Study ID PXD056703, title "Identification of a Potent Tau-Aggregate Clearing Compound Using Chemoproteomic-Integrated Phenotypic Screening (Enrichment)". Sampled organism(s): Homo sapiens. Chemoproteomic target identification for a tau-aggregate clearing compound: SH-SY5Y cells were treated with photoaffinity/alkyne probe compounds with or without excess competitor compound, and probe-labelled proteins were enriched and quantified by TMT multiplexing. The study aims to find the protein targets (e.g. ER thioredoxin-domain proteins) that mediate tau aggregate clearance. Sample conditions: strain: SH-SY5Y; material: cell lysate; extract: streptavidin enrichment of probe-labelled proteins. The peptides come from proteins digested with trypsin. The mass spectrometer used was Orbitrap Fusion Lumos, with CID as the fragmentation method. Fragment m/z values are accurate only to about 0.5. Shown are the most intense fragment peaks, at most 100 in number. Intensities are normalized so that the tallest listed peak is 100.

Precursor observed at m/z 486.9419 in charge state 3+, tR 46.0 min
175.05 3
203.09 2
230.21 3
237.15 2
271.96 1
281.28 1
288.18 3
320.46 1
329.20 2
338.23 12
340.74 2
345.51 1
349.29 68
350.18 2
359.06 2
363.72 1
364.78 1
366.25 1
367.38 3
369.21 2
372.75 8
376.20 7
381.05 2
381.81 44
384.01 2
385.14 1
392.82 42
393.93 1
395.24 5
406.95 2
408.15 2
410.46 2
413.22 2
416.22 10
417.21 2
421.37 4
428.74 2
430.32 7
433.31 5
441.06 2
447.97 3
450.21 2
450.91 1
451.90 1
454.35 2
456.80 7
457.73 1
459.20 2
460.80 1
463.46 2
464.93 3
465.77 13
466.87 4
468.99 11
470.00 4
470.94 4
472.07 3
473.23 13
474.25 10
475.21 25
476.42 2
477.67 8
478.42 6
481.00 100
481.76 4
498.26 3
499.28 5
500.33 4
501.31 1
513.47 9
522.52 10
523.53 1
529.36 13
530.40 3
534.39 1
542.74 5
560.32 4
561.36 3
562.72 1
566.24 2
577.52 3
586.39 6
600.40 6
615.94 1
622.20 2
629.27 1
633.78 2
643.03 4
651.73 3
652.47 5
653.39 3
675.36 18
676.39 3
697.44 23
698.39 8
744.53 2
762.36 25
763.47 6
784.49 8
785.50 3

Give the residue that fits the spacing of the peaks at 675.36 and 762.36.
It works out to 87.00, which fits serine (S) (residue mass 87.03).

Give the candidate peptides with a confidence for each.
* DK(+229.16)SDSPAIQLR 99%

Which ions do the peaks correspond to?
{"175.05": "y1", "288.18": "y2", "338.23": "b4++", "349.29": "y6++", "381.81": "b5++", "392.82": "y7++", "416.22": "y3", "417.21": "y3 isotope", "430.32": "b6++", "465.77": "b7++", "473.23": "b2", "481.00": "prec-H2O+++", "513.47": "b8-H2O++", "522.52": "b8++", "529.36": "y4", "530.40": "y4 isotope", "560.32": "b3", "586.39": "b9++", "600.40": "y5", "675.36": "b4", "676.39": "b4 isotope", "697.44": "y6", "698.39": "y6 isotope", "762.36": "b5", "763.47": "b5 isotope", "784.49": "y7", "785.50": "y7 isotope"}

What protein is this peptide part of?
Paired amphipathic helix protein Sin3a (SIN3A, Q96ST3), residues 936 to 946.

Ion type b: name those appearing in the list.
b2, b3, b4, b5, b6, b7, b8 and b9.